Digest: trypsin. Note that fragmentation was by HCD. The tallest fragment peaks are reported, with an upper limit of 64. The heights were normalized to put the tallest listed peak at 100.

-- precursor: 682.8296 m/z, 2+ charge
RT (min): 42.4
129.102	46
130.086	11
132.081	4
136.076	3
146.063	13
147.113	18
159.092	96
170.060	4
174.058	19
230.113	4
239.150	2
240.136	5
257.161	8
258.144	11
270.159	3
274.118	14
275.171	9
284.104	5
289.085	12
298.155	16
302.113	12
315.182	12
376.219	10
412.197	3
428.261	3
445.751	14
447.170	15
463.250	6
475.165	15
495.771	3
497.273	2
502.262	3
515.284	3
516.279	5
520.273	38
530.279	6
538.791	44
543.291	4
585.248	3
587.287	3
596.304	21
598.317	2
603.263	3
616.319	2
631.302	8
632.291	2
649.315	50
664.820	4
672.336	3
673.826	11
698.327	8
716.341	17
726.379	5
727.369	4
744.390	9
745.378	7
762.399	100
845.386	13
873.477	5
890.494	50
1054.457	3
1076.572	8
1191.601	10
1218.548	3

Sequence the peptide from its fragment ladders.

Charge 2+ and m/z 682.8296 put the neutral mass of the precursor at 1363.645 Da.

The y series goes from the C-terminus, and its starting value is water plus a proton (19.018):
y1 147.113: +128.095 = K
y2 275.171: +128.058 = Q
y3 376.219: +101.048 = T
y4 463.250: +87.031 = S
y5 520.273: +57.023 = G
y6 649.315: +129.042 = E
y7 762.399: +113.084 = L/I
y8 890.494: +128.095 = K
y9 1076.572: +186.078 = W
y10 1191.601: +115.029 = D
Gap between the last y ion and the whole peptide (MH+): 173.05 = M with the terminal +42.01

From a start of one proton (1.007), the b ions read from the N-terminal end:
b1 174.058: +173.051 = M with the terminal +42.01
b2 289.085: +115.027 = D
b3 475.165: +186.080 = W
b4 603.263: +128.098 = K
b5 716.341: +113.078 = L/I
b6 845.386: +129.045 = E
b ion 1218.548: +373.162 = a gap that this step does not resolve
Final b -> MH+ less water: 128.09 = K

The peptide matched here is [Acetyl]-MDWKLEGSTQK; its mass is calculated as 1363.644 Da. Caveat: nothing in these steps tells L from I.

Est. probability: 99%
Fragment matches:
| m/z | ion |
|---|---|
| 762.399 | y7 |
| 159.092 | Imm-W |
| 890.494 | y8 |
| 649.315 | y6 |
| 129.102 | y1-H2O |
| 538.791 | y9++ |
| 520.273 | y5 |
| 596.304 | y10++ |
| 174.058 | b1 |
| 147.113 | y1 |
| 716.341 | b5 |
| 475.165 | b3 |
| 447.170 | a3 |
| 274.118 | internal DW-CO |
| 445.751 | y8++ |
| 146.063 | a1 |
| 845.386 | b6 |
| 289.085 | b2 |
| 302.113 | internal DW |
| 315.182 | internal WK |
| 130.086 | y1-NH3 |
| 258.144 | y2-NH3 |
| 673.826 | precursor-H2O++ |
| 376.219 | y3 |
| 1191.601 | y10 |
| 744.390 | y7-H2O |
| 275.171 | y2 |
| 1076.572 | y9 |
| 257.161 | y2-H2O |
| 698.327 | b5-H2O |
| 631.302 | y6-H2O |
| 745.378 | y7-NH3 |
| 530.279 | y9-NH3++ |
| 463.250 | y4 |
| 543.291 | internal DWKL |
| 230.113 | internal TQ |
| 502.262 | y5-H2O |
| 585.248 | b4-H2O |
| 603.263 | b4 |
| 1218.548 | b10 |
| 632.291 | y6-NH3 |